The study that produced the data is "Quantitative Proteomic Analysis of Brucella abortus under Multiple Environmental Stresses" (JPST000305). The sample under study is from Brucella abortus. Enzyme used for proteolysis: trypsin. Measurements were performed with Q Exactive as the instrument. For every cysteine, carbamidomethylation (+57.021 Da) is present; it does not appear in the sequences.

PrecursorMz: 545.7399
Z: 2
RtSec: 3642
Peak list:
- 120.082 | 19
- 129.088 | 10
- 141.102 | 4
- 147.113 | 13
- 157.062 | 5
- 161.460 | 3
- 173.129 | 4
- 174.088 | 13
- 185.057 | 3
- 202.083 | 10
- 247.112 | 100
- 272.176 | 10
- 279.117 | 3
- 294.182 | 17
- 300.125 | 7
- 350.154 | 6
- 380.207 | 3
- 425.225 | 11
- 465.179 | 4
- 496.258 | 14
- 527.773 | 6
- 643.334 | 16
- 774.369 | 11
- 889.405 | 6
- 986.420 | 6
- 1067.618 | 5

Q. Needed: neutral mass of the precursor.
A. 1089.465 Da, where the mass equals 2 times (m/z − 1.00728).

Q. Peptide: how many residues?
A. Residue count: 9.

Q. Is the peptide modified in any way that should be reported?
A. The answer is no.

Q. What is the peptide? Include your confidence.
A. NSDMFAMFK, secure

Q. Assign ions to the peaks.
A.
147.11 → y1
294.18 → y2
425.23 → y3
496.26 → y4
643.33 → y5
774.37 → y6
889.41 → y7
202.08 → b2
185.06 → b2-NH3
174.09 → a2
279.12 → int(MF)
350.15 → int(MFA)
465.18 → int(DMFA)
120.08 → imm(F)

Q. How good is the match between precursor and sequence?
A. +2.7 ppm, based on a calculated m/z of 545.7384.

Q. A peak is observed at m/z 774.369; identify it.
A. m/z 774.369 is identified as y6, representing the last 6 residues (MFAMFK), charge 1+.